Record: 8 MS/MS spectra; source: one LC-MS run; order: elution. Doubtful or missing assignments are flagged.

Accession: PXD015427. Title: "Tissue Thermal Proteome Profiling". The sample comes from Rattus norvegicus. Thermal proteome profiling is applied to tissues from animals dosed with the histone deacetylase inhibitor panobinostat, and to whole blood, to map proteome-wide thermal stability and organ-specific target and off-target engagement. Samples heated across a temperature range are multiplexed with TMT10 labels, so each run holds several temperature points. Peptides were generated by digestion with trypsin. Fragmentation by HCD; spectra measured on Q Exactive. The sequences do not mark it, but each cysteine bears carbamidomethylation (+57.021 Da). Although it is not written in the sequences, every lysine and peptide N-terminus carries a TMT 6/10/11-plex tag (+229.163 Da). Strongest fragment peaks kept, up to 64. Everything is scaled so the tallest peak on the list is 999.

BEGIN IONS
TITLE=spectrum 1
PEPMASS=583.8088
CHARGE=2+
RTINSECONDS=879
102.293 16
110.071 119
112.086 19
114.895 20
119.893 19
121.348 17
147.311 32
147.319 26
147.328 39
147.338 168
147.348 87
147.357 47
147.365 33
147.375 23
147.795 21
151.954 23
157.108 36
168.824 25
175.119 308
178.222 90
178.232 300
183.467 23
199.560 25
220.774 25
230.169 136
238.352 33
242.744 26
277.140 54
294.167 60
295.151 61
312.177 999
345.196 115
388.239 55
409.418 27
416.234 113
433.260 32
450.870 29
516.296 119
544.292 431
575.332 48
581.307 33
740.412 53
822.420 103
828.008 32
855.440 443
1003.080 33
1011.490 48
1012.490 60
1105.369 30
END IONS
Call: DAQPVDHR
Confidence in the match: good
Precursor error: -1.1 ppm
Matched peaks: 175.12 y(1), 312.18 y(2), 822.42 y(7), 345.20 b(1), 416.23 b(2), 544.29 b(3), 740.41 b(5), 855.44 b(6), 157.11 y(1)-H2O, 294.17 y(2)-H2O, 295.15 y(2)-NH3, 388.24 a(2), 516.30 a(3), 110.07 imm. H, 112.09 imm. R-NH3, 230.17 intact tag

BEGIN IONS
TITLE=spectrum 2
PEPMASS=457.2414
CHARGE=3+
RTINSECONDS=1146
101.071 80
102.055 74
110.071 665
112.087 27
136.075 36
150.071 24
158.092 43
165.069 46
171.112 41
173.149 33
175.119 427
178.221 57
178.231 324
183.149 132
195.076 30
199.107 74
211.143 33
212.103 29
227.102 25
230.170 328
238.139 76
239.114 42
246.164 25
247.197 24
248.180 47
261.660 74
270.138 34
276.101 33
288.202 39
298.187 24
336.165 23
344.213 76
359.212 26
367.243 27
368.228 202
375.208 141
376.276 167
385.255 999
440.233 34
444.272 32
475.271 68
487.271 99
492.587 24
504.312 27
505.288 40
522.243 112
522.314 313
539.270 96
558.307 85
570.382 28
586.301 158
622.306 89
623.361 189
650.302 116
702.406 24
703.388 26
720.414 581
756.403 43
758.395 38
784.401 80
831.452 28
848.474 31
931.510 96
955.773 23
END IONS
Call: no peptide assigned

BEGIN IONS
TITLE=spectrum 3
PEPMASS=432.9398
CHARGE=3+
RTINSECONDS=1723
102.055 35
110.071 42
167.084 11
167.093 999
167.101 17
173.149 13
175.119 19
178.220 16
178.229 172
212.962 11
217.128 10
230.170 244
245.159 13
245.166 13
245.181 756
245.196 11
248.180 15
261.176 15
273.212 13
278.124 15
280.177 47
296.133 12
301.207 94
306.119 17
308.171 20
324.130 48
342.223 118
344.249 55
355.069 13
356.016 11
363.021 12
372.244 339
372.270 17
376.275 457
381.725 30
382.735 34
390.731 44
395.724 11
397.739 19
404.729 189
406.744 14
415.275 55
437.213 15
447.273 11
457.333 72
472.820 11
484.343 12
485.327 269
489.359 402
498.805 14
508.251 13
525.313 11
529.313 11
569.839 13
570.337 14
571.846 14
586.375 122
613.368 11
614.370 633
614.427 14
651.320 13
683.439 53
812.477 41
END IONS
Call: no peptide assigned

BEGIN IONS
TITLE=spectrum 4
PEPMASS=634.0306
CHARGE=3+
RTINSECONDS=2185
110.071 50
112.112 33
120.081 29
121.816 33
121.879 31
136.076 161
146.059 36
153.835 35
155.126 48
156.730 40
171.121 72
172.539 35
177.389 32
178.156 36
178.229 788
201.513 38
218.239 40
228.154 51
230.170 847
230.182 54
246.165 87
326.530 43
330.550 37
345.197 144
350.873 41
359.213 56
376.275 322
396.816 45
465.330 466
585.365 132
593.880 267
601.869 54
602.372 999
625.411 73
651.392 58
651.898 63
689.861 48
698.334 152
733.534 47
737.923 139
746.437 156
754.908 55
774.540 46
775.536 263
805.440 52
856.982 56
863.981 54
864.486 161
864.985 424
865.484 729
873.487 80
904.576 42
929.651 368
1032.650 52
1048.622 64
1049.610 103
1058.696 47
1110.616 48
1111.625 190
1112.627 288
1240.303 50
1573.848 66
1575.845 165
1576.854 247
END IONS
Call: unassigned

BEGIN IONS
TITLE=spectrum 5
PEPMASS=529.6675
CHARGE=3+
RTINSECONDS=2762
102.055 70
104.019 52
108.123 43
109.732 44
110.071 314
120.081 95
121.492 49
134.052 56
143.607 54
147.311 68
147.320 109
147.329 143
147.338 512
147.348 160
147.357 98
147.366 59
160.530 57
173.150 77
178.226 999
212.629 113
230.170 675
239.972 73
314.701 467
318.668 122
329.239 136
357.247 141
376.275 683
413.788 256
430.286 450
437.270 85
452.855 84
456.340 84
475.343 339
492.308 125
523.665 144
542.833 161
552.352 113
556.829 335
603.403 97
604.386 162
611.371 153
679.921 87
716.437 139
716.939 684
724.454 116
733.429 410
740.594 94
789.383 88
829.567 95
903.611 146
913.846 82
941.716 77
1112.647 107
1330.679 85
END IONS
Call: RIELLEEVK
Confidence in the match: good
Precursor error: -0.1 ppm
Matched peaks: 376.28 y(1), 475.34 y(2), 604.39 y(3), 733.43 y(4), 314.70 b(3)²⁺, 492.31 b(6)²⁺, 1112.65 b(7), 556.83 b(7)²⁺, 611.37 b(3)-NH3, 724.45 b(4)-NH3, 523.67 precursor-H2O³⁺, 102.06 imm. E, 230.17 intact tag

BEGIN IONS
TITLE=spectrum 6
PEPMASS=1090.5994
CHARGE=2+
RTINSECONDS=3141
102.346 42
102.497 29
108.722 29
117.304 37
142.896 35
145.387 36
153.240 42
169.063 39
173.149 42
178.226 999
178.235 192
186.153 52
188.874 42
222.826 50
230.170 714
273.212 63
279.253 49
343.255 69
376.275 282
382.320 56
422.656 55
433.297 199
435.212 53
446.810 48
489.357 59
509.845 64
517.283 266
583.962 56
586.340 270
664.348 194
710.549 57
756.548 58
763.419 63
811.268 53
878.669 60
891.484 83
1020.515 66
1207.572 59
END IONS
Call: ASEFVQEASTLQGAVGK
Confidence in the match: good
Precursor error: -2.2 ppm
Matched peaks: 376.28 y(1), 433.30 y(2), 517.28 b(3), 664.35 b(4), 763.42 b(5), 891.48 b(6), 1020.52 b(7), 273.21 a(1), 230.17 intact tag

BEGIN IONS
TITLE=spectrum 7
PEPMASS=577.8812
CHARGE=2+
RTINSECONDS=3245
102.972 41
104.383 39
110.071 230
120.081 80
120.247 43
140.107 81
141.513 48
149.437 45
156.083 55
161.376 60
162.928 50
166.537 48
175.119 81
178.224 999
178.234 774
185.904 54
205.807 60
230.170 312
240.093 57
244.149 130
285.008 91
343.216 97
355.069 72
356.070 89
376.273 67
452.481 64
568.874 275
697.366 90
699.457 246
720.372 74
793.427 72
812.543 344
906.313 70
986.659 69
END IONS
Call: unknown

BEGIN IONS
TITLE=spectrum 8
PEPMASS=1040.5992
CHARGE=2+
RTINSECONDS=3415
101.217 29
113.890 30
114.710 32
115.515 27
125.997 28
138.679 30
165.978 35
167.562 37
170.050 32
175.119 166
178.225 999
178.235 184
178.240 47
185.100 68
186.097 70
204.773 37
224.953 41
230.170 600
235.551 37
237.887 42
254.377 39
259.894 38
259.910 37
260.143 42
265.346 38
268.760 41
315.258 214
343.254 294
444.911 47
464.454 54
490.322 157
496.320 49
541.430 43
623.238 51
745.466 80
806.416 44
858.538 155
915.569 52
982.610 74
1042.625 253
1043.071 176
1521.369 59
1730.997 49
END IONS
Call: no confident match